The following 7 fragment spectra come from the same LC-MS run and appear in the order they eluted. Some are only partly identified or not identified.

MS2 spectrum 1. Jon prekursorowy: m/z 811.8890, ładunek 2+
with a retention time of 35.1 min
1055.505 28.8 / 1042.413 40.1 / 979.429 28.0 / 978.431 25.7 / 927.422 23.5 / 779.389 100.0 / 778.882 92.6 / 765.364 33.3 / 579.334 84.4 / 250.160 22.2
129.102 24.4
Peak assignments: 579.334 [y5], 778.882 [p-CH4SO^2], 779.389 [p-CH4SO^2 iso1], 927.422 [b7], 978.431 [b8-CH4SO], 979.429 [b8-CH4SO iso1], 1042.413 [b8], 1055.505 [y9]
ID: M(ox)RVYEMTDHPVAR via the M+2 peak
Reliability: 0.30

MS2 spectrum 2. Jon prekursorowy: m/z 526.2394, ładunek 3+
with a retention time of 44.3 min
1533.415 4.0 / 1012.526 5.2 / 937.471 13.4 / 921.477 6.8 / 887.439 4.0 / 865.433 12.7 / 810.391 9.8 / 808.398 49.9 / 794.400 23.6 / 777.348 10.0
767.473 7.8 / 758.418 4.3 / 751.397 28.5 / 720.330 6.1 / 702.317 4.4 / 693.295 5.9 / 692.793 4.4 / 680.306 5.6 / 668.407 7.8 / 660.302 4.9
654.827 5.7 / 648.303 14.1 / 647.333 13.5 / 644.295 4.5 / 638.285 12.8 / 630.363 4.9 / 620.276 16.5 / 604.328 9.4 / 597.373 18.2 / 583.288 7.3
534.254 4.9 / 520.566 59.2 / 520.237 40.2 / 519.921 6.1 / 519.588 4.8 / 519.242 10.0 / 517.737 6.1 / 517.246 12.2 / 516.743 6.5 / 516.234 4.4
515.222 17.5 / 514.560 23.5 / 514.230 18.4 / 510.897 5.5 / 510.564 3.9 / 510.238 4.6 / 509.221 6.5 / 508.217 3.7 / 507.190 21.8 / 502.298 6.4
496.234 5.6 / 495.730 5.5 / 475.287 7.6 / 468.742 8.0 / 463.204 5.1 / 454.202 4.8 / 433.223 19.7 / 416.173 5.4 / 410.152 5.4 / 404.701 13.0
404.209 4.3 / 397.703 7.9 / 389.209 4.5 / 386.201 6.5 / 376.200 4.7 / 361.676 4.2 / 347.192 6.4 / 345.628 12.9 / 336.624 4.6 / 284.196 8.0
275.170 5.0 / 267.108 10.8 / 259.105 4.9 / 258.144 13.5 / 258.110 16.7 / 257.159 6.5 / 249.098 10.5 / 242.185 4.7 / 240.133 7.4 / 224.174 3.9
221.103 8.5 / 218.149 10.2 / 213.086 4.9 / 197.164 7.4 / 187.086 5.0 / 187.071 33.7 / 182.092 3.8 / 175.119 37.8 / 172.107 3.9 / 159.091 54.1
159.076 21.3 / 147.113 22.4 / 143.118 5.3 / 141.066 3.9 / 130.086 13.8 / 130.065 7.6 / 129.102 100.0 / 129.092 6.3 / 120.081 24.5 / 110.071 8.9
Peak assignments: 110.071 [H immonium], 172.107 [a2], 175.119 [y1], 182.092 [b2-H2O], 336.624 [b6-H2O^2], 345.628 [b6^2], 389.209 [y3], 410.152 [b7^2], 502.298 [y4], 520.237 [p-H2O^3], 520.566 [p-NH3^3], 630.363 [y5], 644.295 [b11^2], 680.306 [y11-H2O^2], 692.793 [b12-H2O^2], 693.295 [b12-NH3^2], 758.418 [y6]
ID: QALSHDEQQLVDR with a calcium ion in place of two protons (+37.947 Da); the site is not settled
Reliability: 0.50

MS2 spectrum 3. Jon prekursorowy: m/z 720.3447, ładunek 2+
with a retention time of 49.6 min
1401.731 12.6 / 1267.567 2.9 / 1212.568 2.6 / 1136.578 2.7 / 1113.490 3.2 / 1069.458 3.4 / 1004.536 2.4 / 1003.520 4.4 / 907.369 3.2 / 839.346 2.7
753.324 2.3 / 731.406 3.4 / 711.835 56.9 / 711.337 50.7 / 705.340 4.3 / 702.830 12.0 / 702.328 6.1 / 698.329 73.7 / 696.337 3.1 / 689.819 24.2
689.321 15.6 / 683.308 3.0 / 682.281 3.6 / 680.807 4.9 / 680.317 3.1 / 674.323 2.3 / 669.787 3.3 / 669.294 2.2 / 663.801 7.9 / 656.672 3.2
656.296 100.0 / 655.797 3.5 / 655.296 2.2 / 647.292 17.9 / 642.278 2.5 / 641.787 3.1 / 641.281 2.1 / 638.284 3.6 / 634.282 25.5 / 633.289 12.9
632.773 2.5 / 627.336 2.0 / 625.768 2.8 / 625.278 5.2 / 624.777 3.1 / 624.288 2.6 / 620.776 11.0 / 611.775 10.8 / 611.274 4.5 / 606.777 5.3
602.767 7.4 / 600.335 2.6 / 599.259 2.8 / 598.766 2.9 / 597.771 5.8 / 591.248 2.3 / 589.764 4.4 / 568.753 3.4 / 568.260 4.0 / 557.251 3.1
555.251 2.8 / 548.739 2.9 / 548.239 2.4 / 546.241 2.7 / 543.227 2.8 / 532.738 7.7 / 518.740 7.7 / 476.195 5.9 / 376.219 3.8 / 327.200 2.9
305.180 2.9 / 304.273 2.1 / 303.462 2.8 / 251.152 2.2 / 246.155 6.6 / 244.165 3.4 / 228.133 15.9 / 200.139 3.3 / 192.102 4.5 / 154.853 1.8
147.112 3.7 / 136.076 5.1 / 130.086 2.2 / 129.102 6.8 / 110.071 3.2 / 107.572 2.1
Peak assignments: 129.102 [y1-H2O], 130.086 [y1-NH3], 147.112 [y1], 200.139 [a2], 228.133 [b2], 305.180 [y3], 327.200 [b3], 376.219 [y4], 548.239 [y10-H2O^2], 548.739 [y10-NH3^2], 557.251 [y10^2], 597.771 [y11-H2O^2], 600.335 [y6-NH3], 606.777 [y11^2], 655.296 [y12-NH3^2], 663.801 [y12^2], 711.337 [p-H2O^2], 711.835 [p-NH3^2], 731.406 [y7], 1113.490 [y10], 1212.568 [y11]
ID: INVNTENQIASAK plus a calcium ion in place of two protons (+37.947 Da), site not determined
Reliability: 0.70

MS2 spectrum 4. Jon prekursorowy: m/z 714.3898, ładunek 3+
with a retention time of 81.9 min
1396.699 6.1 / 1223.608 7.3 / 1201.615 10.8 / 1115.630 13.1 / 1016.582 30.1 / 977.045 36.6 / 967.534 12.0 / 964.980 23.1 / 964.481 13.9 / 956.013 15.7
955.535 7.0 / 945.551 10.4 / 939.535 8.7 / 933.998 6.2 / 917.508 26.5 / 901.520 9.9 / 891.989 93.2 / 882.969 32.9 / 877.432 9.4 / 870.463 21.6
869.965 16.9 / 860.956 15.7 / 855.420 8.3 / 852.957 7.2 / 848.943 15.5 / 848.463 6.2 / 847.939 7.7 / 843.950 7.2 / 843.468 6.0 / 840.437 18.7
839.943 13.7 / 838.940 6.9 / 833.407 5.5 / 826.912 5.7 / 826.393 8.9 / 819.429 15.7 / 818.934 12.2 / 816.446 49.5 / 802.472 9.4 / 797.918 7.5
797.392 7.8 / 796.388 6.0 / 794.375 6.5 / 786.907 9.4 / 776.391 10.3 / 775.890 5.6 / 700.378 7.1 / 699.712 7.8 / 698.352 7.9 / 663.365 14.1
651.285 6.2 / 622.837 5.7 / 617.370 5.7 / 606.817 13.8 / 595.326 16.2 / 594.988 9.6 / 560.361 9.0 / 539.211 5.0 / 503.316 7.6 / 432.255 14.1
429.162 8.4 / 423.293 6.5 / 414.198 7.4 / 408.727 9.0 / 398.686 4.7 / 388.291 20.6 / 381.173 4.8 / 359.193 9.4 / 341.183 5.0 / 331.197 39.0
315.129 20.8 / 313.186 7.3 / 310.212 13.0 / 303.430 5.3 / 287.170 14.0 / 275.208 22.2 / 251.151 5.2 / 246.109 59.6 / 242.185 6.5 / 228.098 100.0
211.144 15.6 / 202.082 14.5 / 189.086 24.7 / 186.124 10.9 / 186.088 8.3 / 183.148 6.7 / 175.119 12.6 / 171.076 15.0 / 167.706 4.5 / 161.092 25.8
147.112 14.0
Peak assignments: nothing assigned
ID: no reliable match

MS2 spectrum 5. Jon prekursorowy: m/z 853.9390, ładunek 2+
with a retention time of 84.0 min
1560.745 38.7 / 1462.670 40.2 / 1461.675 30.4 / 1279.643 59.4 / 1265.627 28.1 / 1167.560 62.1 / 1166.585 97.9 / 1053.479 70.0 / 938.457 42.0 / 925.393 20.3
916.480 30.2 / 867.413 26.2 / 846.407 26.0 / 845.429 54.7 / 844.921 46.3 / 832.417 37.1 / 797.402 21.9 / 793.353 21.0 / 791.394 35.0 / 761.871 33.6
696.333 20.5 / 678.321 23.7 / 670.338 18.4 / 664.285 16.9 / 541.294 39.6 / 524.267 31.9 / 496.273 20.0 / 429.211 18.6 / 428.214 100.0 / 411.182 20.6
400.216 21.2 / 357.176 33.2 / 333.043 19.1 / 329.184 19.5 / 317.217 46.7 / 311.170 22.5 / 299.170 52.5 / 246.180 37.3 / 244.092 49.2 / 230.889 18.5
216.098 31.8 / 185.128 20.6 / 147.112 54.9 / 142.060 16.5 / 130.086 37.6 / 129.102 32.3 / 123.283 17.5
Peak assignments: 129.102 [y1-H2O], 130.086 [y1-NH3], 147.112 [y1], 185.128 [b2], 216.098 [int. NT], 244.092 [int. NE], 246.180 [y2], 299.170 [b3], 317.217 [y3], 357.176 [int. NEI], 400.216 [a4], 411.182 [b4-NH3], 428.214 [b4], 524.267 [b5-NH3], 541.294 [b5], 696.333 [y14-NH3^2], 761.871 [y15^2], 791.394 [b7], 797.402 [y16^2], 844.921 [p-H2O^2], 845.429 [p-NH3^2], 916.480 [y10], 1053.479 [y11], 1166.585 [y12], 1279.643 [y13], 1461.675 [b15], 1462.670 [b15 iso1], 1560.745 [b16]
ID: LANEILDAANNTGAAVK, carrying a sodium ion in place of a proton (+21.982 Da) at an undetermined site
Reliability: 0.90

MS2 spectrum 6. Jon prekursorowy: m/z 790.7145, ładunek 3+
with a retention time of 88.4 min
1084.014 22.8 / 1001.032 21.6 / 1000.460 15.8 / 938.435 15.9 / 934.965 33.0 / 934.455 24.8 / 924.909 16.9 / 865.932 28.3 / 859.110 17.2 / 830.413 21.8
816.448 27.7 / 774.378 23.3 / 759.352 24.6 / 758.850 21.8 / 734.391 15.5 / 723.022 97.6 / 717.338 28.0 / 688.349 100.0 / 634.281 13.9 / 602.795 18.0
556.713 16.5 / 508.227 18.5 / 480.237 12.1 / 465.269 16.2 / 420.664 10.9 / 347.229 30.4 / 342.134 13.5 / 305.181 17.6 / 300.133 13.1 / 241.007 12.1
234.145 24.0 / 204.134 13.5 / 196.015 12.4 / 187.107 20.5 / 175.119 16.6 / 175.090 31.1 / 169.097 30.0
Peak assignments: 169.097 [int. PA], 175.090 [a2], 234.145 [y2], 300.133 [b3], 347.229 [y3], 465.269 [y8^2], 602.795 [y10^2], 688.349 [y6], 717.338 [y12^2], 723.022 [y19^3], 816.448 [y7], 830.413 [y14^2], 865.932 [y15^2], 934.455 [y16^2], 934.965 [y16^2 iso1], 1084.014 [y19^2]
ID: AMPAMHALLNDC(cam)DLKPEDISK via the M+1 peak
Reliability: 0.99
Molecular formula: C100H165N27O33S3 | Calculated mass: 2368.1225 Da | Stretches of unproven order: A1-M2, A4-M5, N10-D11, C12-D13, P16-D18, S20-K21

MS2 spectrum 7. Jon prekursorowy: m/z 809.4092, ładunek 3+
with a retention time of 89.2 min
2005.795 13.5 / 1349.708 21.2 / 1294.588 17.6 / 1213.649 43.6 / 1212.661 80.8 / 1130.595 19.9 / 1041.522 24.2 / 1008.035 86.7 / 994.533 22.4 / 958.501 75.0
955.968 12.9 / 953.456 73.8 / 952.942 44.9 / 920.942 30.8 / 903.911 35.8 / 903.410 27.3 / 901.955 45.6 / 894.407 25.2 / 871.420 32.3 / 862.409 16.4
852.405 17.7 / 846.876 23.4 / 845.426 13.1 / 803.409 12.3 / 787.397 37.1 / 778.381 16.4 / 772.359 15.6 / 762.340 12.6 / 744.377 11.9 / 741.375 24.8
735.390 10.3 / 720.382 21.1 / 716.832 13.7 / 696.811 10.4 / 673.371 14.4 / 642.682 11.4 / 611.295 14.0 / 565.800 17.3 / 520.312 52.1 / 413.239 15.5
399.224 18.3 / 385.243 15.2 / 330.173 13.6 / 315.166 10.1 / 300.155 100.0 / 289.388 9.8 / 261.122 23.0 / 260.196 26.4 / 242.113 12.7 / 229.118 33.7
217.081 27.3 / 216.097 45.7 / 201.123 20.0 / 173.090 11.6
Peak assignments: 260.196 [y2], 520.312 [y4], 565.800 [y9^2], 772.359 [b7], 787.397 [p-CH4SO^3], 846.876 [b14^2], 871.420 [b8], 894.407 [b15-H2O^2], 903.410 [b15^2], 903.911 [b15^2 iso1], 952.942 [b16^2], 1130.595 [y9], 1294.588 [b11]
ID: SDIGRENVM(ox)YIHC(cam)TLVPYIK via the M+2 peak
Reliability: 0.90
Molecular formula: C107H170N28O32S2 | Calculated mass: 2423.1977 Da | Stretches of unproven order: S1-N7, M9-I11, H12-T14, P17-Y18, I19-K20

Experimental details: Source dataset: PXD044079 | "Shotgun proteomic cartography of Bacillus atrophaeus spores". organism=Bacillus atrophaeus ATCC 9372. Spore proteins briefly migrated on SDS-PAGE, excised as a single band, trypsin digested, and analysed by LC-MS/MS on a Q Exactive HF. Sample details: strain: ATCC 9372; material: spores; extract: SDS-PAGE single band, trypsin digest. Proteins were proteolysed with trypsin. Spectra were acquired on Q Exactive HF.